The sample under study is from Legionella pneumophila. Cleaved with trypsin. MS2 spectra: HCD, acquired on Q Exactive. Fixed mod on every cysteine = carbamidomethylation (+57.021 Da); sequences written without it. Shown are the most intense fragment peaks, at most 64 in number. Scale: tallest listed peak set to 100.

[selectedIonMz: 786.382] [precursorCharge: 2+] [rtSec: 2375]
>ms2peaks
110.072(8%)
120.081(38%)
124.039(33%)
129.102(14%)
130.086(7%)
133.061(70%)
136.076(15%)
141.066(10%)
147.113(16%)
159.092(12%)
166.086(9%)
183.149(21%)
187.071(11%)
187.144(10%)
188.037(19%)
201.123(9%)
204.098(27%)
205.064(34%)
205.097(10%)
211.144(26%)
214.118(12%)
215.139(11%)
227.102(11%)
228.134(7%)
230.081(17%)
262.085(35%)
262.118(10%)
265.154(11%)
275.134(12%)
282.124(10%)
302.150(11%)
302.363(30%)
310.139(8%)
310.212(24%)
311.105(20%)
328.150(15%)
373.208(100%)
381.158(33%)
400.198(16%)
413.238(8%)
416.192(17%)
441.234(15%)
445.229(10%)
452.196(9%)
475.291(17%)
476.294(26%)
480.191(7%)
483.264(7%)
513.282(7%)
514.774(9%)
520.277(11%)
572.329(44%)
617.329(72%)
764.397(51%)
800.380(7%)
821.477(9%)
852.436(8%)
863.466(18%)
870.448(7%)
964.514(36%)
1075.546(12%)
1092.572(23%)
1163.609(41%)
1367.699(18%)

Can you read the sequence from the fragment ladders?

Precursor m/z 786.382 at 2+ works out to 1570.749 Da neutral mass.

y series, C-terminal end first, starting from the mass of water plus a proton (19.018):
y1 147.113: +128.095 = K
y3 373.208: +226.095 = a gap that may be E + P (this step gives no order)
y4 520.277: +147.069 = F
y5 617.329: +97.052 = P
y6 764.397: +147.068 = F
y7 863.466: +99.069 = V
y8 964.514: +101.048 = T
y9 1092.572: +128.058 = Q
y10 1163.609: +71.037 = A
y12 1367.699: +204.090 = a gap that may be F + G (this step gives no order)
What is left from the last y ion to MH+: 204.06 = a gap that may be G + M(+15.99) (this step gives no order)

From the N-terminus, the b series, with one proton (1.007) as its origin:
b2 205.064: +204.057 = a gap that may be G + M(+15.99) (this step gives no order)
b3 262.085: +57.021 = G
b5 480.191: +218.106 = a gap that may be A + F (this step gives no order)

b 262.085 plus y 1163.609 differs from the neutral mass plus two protons by 147.07 = F

Partial sequence: (204.057 Da)GFAQTVFPF(226.095 Da)K.

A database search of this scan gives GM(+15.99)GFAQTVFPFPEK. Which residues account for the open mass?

The gap of 204.057 is GM(+15.99), calculated 204.057.
The gap of 226.095 is PE, calculated 226.095.
Whole peptide: calculated 1570.749 Da, measured 1570.749.

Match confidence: 99%
What each peak is:
- 147.113: y1
- 373.208: y3
- 520.277: y4
- 617.329: y5
- 764.397: y6
- 863.466: y7
- 964.514: y8
- 1092.572: y9
- 1163.609: y10
- 1367.699: y12
- 205.064: b2
- 262.085: b3
- 480.191: b5
- 129.102: y1-H2O
- 130.086: y1-NH3
- 1075.546: y9-NH3
- 141.066: b2-CH4SO
- 416.192: b5-CH4SO
- 452.196: a5
- 201.123: int(TV)
- 205.097: int(GF)
- 227.102: int(PE)
- 120.081: immonium F